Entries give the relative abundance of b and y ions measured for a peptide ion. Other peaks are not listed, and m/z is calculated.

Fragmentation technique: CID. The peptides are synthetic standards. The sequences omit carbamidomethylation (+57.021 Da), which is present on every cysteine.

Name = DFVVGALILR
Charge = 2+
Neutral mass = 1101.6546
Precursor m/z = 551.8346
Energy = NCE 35
mz | Relative | annotation
175.119 | 5 | y1
263.103 | 38 | b2
288.203 | 16 | y2
362.171 | 61 | b3
401.287 | 23 | y3
420.787 | 10 | y8++
461.239 | 48 | b4
514.371 | 18 | y4
518.261 | 9 | b5
585.408 | 12 | y5
589.298 | 12 | b6
642.430 | 100 | y6
702.382 | 19 | b7
741.498 | 90 | y7
815.466 | 16 | b8
840.567 | 27 | y8
928.550 | 9 | b9
$$$$

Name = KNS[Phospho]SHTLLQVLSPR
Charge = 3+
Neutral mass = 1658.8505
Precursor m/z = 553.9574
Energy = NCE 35
mz | Relative | annotation
175.119 | 1 | y1
243.145 | 2 | b2
272.172 | 9 | y2
317.621 | 2 | b5++
350.211 | 6 | y6++
359.204 | 53 | y3
368.145 | 5 | b6++
406.753 | 7 | y7++
410.144 | 8 | b3
424.687 | 17 | b7++
463.295 | 3 | y8++
472.288 | 100 | y4
481.229 | 39 | b8++
497.176 | 13 | b4
513.819 | 3 | y9++
545.258 | 41 | b9++
571.356 | 62 | y5
582.348 | 2 | y10++
594.792 | 79 | b10++
625.864 | 5 | y11++
634.234 | 4 | b5
651.334 | 40 | b11++
694.850 | 6 | b12++
699.415 | 48 | y6
709.364 | 7 | y12++
735.282 | 4 | b6
766.385 | 8 | y13++
812.499 | 18 | y7
848.366 | 9 | b7
925.583 | 2 | y8
961.450 | 9 | b8
1089.509 | 1 | b9
$$$$

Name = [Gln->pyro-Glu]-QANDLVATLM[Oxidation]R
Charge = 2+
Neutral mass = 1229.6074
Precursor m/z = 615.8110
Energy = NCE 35
mz | Relative | annotation
297.119 | 1 | b3
322.154 | 8 | y2
412.146 | 22 | b4
435.238 | 19 | y3
524.776 | 2 | y9++
525.230 | 62 | b5
536.286 | 38 | y4
607.323 | 100 | y5
624.299 | 36 | b6
695.336 | 27 | b7
706.392 | 31 | y6
796.384 | 14 | b8
819.476 | 2 | y7
909.468 | 2 | b9
1056.503 | 4 | b10
$$$$

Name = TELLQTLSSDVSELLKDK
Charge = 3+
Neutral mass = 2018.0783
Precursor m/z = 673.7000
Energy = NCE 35
mz | Relative | annotation
231.098 | 23 | b2
262.140 | 1 | y2
344.182 | 19 | b3
416.742 | 1 | y7++
457.266 | 7 | b4
466.277 | 2 | y8++
503.319 | 1 | y4
523.790 | 1 | y9++
567.306 | 6 | y10++
585.324 | 4 | b5
610.822 | 13 | y11++
616.403 | 2 | y5
667.364 | 3 | y12++
686.372 | 2 | b6
717.888 | 23 | y13++
745.445 | 1 | y6
781.917 | 42 | y14++
799.456 | 1 | b7
832.477 | 3 | y7
838.459 | 48 | y15++
879.480 | 3 | b16++
886.488 | 15 | b8
895.001 | 100 | y16++
959.523 | 5 | y17++
1220.637 | 1 | y11
$$$$

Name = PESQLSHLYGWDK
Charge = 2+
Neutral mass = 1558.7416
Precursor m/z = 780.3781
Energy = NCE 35
mz | Relative | annotation
227.103 | 1 | b2
262.140 | 3 | y2
314.135 | 3 | b3
391.198 | 2 | y6++
442.193 | 3 | b4
448.219 | 2 | y3
459.727 | 15 | y7++
505.241 | 14 | y4
555.277 | 5 | b5
623.814 | 3 | y10++
642.309 | 2 | b6
649.812 | 2 | b11++
667.330 | 34 | y11++
668.304 | 16 | y5
707.325 | 11 | b12++
731.852 | 100 | y12++
892.452 | 12 | b8
918.447 | 13 | y7
1005.479 | 26 | y8
1055.516 | 14 | b9
1112.537 | 4 | b10
1118.563 | 11 | y9
1246.621 | 2 | y10
1298.616 | 8 | b11
1333.654 | 9 | y11
1413.643 | 7 | b12
1462.696 | 2 | y12
$$$$

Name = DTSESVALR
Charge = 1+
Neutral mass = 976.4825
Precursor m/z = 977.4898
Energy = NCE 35
mz | Relative | annotation
458.309 | 2 | y4
545.341 | 23 | y5
674.383 | 1 | y6
690.294 | 2 | b7
761.415 | 3 | y7
862.463 | 100 | y8
$$$$

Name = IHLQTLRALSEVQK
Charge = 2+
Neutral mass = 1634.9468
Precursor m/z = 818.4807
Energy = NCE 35
mz | Relative | annotation
251.150 | 26 | b2
275.171 | 10 | y2
364.234 | 26 | b3
374.240 | 31 | y3
431.767 | 10 | b7++
465.772 | 5 | y8++
467.285 | 10 | b8++
492.293 | 8 | b4
503.282 | 13 | y4
522.314 | 3 | y9++
523.827 | 18 | b9++
567.343 | 13 | b10++
572.838 | 10 | y10++
590.314 | 56 | y5
593.341 | 18 | b5
631.864 | 97 | b11++
681.399 | 72 | b12++
693.409 | 67 | y12++
703.398 | 26 | y6
706.425 | 10 | b6
745.428 | 100 | b13++
761.939 | 67 | y13++
774.436 | 56 | y7
862.526 | 21 | b7
930.537 | 18 | y8
933.563 | 38 | b8
1043.621 | 10 | y9
1046.647 | 90 | b9
1133.679 | 21 | b10
1144.668 | 28 | y10
1262.722 | 74 | b11
1272.727 | 23 | y11
1361.790 | 85 | b12
1385.811 | 28 | y12
1489.849 | 10 | b13
$$$$

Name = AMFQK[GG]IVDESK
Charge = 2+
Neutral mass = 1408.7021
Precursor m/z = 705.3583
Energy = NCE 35
mz | Relative | annotation
234.145 | 11 | y2
345.687 | 12 | y6++
350.153 | 3 | b3
363.187 | 13 | y3
466.755 | 2 | b7++
466.756 | 2 | y7++
478.212 | 43 | b4
530.785 | 5 | y8++
577.283 | 32 | y5
604.320 | 100 | y9++
632.306 | 1 | b10++
669.840 | 7 | y10++
690.367 | 34 | y6
720.350 | 8 | b5
833.434 | 16 | b6
932.505 | 60 | y7
1047.529 | 15 | b8
1060.563 | 10 | y8
1176.572 | 11 | b9
1207.632 | 11 | y9
1263.604 | 5 | b10
$$$$

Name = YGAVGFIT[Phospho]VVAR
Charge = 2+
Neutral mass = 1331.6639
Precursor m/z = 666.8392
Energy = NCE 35
mz | Relative | annotation
221.092 | 18 | b2
246.156 | 16 | y2
292.129 | 42 | b3
345.224 | 20 | y3
369.699 | 7 | y6++
391.198 | 20 | b4
443.233 | 1 | y7++
444.293 | 12 | y4
448.219 | 8 | b5
521.278 | 19 | y9++
556.797 | 6 | y10++
585.308 | 2 | y11++
595.287 | 16 | b6
625.307 | 31 | y5
708.372 | 12 | b7
738.391 | 22 | y6
885.459 | 19 | y7
889.386 | 1 | b8
942.481 | 100 | y8
988.454 | 6 | b9
1041.549 | 13 | y9
1087.522 | 10 | b10
1112.586 | 1 | y10
1158.559 | 4 | b11
$$$$

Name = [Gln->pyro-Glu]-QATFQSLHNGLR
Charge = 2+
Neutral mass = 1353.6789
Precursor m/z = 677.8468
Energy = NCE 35
mz | Relative | annotation
284.124 | 5 | b3
288.203 | 2 | y2
345.224 | 17 | y3
398.725 | 3 | y7++
431.193 | 19 | b4
448.717 | 4 | b8++
459.267 | 54 | y4
462.754 | 7 | y8++
536.288 | 13 | y9++
559.251 | 13 | b5
586.812 | 20 | y10++
590.791 | 1 | b11++
596.326 | 88 | y5
622.331 | 2 | y11++
646.283 | 24 | b6
709.410 | 36 | y6
759.367 | 2 | b7
796.442 | 100 | y7
896.426 | 28 | b8
924.501 | 28 | y8
1010.469 | 15 | b9
1067.490 | 3 | b10
1071.569 | 2 | y9
1180.575 | 12 | b11
$$$$